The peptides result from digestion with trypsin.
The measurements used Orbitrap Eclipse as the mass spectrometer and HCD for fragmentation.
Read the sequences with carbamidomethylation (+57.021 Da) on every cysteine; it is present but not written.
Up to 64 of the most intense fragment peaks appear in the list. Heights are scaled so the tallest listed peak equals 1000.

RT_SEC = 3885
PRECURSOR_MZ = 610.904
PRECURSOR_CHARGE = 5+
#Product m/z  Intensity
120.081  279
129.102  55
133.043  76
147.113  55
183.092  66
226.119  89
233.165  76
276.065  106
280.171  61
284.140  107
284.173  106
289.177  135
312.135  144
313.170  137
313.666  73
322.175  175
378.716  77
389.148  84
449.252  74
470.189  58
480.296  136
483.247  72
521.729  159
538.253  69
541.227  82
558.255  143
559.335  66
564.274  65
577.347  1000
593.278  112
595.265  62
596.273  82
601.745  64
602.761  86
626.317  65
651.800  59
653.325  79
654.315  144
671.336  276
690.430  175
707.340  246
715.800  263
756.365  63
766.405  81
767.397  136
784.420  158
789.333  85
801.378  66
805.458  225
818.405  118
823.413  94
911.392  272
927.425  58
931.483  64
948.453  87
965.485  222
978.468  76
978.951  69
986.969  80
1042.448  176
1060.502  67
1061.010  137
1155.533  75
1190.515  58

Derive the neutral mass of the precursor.
3049.484 Da [(m/z − 1.00728) × 5].

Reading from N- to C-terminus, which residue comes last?
That is lysine (K).

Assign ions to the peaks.
147.11  y1
284.17  y2
480.30  y4
577.35  y5
289.18  y5++
690.43  y6
805.46  y7
965.49  y8
483.25  y8++
1060.50  y17++
707.34  y17+++
756.37  y18+++
558.26  b5
671.34  b6
784.42  b7
931.48  b8
986.97  b16++
129.10  y1-H2O
948.45  y8-NH3
470.19  b4-NH3
541.23  b5-NH3
653.33  b6-H2O
654.32  b6-NH3
766.41  b7-H2O
767.40  b7-NH3
226.12  PQ internal
276.07  CD internal
389.15  DIC internal
120.08  imm. F
133.04  imm. C(cam)
1061.01  y17++ 13C

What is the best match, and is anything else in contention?
QDKDAIIFPQWKEEEDICDLPPVHK
How sure: 99%

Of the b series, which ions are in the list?
b5, b6, b7, b8 and b16.

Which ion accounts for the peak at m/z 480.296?
The signal at m/z 480.296 is annotated y4: the last 4 residues (PVHK), charge 1+.

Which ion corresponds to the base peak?
m/z: 577.347 | Ion: y5 | Description: the last 5 residues (PPVHK), charge 1+

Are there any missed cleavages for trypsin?
The count is 2, after K3 and K12.